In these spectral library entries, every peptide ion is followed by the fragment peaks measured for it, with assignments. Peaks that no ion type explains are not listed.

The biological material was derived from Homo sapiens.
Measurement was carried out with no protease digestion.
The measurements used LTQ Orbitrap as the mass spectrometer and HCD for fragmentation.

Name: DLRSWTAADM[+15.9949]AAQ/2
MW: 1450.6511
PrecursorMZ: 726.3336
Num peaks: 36
115.086 9 AA-CO internal
130.049 52 y1-NH3
143.081 8 AA internal
147.076 100 y1
159.091 8 Imm-W
201.086 15 y2-NH3
201.123 10 a2
218.112 42 y2
219.079 10 M[+15.9949]A internal
229.117 9 b2
263.068 33 DM[+15.9949] internal
334.105 46 ADM[+15.9949] internal
385.218 13 b3
405.142 24 AADM[+15.9949] internal
451.228 8 b8++
508.741 40 b9++
573.251 14 b10-H2O++
582.259 25 b10++
630.336 7 a5
658.329 22 b5
731.378 8 a6
741.368 8 b6-H2O
759.377 39 b6
802.412 12 a7
830.412 47 b7
873.458 14 a8
901.448 66 b8
1016.475 91 b9
1099.506 15 b10-CH4SO
1163.505 27 b10
1170.545 16 b11-CH4SO
1206.556 19 a11
1234.544 25 b11
1241.579 19 b12-CH4SO
1277.586 22 a12
1305.581 40 b12
Confidence in the match: 99%

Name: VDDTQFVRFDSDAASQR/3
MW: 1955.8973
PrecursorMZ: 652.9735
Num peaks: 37
120.080 4 Imm-F
175.118 7 y1
187.107 18 a2
189.087 2 DT-CO internal
215.102 20 b2
217.081 4 DT internal
230.113 3 TQ internal
314.097 3 DDT-H2O internal
330.128 10 b3
332.107 3 DDT internal
373.183 2 y3-NH3
390.208 5 y3
413.165 3 b4-H2O
431.176 5 b4
460.166 2 DDTQ internal
461.246 6 y4
532.282 28 y5
559.234 2 b5
576.771 19 y10++
626.306 21 y11++
647.309 5 y6
699.840 50 y12++
706.302 2 b6
734.341 18 y7
754.861 3 y13-H2O++
755.356 10 y13-NH3++
763.869 35 y13++
805.884 4 y14-NH3++
814.393 48 y14++
849.366 5 y8
862.901 8 y15-H2O++
863.399 10 y15-NH3++
871.906 83 y15++
920.414 14 y16-H2O++
929.419 100 y16++
996.436 7 y9
1135.511 3 y10-NH3
Confidence in the match: 99%